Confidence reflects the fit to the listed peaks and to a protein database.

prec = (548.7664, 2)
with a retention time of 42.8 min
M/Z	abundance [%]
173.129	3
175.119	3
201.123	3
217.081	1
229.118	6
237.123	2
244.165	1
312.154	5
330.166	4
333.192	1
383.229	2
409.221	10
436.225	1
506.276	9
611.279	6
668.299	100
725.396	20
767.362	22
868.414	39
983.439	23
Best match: LDTVGSDAYR, probability 99%
Modifications: none
Precursor error: -1.3 ppm
Taxon: Homo sapiens
Measured neutral mass: 1095.518 Da
Order not fixed by the main ion series: S6-D7, A8-Y9
Interpreted peaks:
y6 668.299
y8 868.414
y9 983.439
y7 767.362
y3 409.221
y5 611.279
b2 229.118
b3-H2O 312.154
b3 330.166
y1 175.119
a2 201.123
int DT 217.081

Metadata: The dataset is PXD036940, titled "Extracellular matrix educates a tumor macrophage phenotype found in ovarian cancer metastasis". Sample organism: Homo sapiens. Sample details: clinical group: ovarian cancer metastasis; extract: ECM enrichment, urea solubilization, trypsin digest. enzyme=trypsin. The measurements were made on Q Exactive.